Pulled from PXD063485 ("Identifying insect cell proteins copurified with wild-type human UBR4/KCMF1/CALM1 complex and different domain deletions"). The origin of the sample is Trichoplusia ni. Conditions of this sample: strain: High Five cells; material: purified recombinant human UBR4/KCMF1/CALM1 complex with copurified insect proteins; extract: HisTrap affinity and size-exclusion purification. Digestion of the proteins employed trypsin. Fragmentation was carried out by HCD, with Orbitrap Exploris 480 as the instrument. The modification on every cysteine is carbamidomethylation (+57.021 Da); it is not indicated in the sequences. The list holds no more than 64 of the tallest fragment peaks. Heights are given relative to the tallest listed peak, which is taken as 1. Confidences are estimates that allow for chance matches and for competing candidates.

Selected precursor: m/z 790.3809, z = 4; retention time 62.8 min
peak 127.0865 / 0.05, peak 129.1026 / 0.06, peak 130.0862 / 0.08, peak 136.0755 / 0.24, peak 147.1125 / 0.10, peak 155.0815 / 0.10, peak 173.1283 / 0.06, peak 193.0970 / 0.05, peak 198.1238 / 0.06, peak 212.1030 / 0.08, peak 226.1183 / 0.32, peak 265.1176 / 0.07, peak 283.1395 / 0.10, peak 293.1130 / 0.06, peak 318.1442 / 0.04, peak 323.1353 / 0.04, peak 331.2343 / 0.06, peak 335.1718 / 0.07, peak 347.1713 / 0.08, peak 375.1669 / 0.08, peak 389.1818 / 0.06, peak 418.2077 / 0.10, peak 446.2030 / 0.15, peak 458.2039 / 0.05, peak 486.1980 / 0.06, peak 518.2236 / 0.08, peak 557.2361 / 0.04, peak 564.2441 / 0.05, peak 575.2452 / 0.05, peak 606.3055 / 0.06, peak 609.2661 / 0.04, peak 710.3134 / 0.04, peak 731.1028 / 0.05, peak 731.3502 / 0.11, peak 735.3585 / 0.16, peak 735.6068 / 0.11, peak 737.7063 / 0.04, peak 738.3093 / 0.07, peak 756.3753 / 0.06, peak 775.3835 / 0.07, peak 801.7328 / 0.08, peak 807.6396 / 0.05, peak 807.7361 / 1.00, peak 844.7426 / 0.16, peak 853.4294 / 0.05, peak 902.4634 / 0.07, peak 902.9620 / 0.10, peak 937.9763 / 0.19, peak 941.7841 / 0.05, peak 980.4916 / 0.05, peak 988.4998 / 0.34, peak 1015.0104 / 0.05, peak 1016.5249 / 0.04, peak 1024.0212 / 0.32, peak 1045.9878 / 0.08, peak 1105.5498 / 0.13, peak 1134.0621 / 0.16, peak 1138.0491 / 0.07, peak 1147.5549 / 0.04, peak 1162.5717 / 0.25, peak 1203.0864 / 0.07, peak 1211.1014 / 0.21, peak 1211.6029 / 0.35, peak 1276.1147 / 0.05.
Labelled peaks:
m/z 127.0865: int GP-CO
m/z 129.1026: y1-H2O
m/z 130.0862: y1-NH3
m/z 136.0755: Y immonium
m/z 147.1125: y1
m/z 155.0815: int GP
m/z 193.0970: a2
m/z 198.1238: int PQ-CO
m/z 212.1030: int PGG
m/z 226.1183: int PQ
m/z 265.1176: int YE-CO
m/z 283.1395: int GPQ
m/z 293.1130: int YE
m/z 318.1442: b3
m/z 331.2343: y3
m/z 375.1669: int PGGY
m/z 389.1818: int PQY
m/z 418.2077: a4
m/z 446.2030: b4
m/z 518.2236: int PQYE
m/z 609.2661: b5
m/z 710.3134: a6
m/z 735.3585: y26++++
m/z 735.6068: y26++++ M+1
m/z 738.3093: b6
m/z 756.3753: y20+++
m/z 775.3835: y21+++
m/z 807.7361: y22+++
m/z 902.4634: y15++
m/z 902.9620: y15++ M+1
m/z 937.9763: y16++
m/z 988.4998: y17++
m/z 1015.0104: y18-H2O++
m/z 1024.0212: y18++
m/z 1105.5498: y19++
m/z 1134.0621: y20++
m/z 1162.5717: y21++
m/z 1211.1014: y22++
m/z 1211.6029: y22++ M+1
Best match: YGPQYEPGGYATAVQQRSNMTQREDALK
Est. probability: 0.90
Elemental formula: C135H208N40O46S
Monoisotopic mass: 3157.4887 Da
Mass error: +1.8 ppm
Bonds covered: 14 of 27
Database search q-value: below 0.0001
Protein match: Spectrin beta chain, non-erythrocytic 1 isoform X2 (LOC113507246, A0A7E5X0H7)
Location: 22-49
Protein's organism: Trichoplusia ni
Measured neutral mass: 3157.494 Da